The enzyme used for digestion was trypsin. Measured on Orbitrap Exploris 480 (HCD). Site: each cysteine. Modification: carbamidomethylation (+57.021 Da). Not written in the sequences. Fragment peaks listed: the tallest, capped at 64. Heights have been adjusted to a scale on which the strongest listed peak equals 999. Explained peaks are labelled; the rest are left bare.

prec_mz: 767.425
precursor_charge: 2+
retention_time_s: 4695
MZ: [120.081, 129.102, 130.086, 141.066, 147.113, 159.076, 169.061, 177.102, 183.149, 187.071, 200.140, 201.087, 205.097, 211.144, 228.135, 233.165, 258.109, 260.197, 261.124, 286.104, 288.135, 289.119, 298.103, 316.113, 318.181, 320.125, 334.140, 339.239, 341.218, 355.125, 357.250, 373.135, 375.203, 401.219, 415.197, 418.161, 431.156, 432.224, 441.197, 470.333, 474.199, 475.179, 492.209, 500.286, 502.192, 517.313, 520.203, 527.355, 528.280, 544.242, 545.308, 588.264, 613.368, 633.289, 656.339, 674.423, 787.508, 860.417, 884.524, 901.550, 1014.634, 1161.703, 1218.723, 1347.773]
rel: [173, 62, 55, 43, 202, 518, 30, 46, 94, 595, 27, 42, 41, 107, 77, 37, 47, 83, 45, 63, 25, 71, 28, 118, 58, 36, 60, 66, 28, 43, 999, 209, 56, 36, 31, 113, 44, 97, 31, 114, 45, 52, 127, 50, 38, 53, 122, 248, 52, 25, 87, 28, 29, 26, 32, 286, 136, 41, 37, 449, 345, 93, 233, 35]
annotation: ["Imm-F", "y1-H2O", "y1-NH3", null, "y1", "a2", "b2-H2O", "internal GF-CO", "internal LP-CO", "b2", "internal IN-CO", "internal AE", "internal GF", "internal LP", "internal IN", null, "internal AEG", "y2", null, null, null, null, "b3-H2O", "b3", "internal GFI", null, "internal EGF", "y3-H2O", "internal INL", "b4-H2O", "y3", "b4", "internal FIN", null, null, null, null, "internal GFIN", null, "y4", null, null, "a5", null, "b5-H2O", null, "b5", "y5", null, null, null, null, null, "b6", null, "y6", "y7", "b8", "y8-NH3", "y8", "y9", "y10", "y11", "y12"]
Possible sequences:
  DAEGFINLFGLPLK [0.90]
Mods: none | Bonds covered: 12 of 13 | Source protein: Argininosuccinate synthase (argG, A0A857DFM7) | Species: Dehalobacter restrictus | Order not shown by the fragments: D1-A2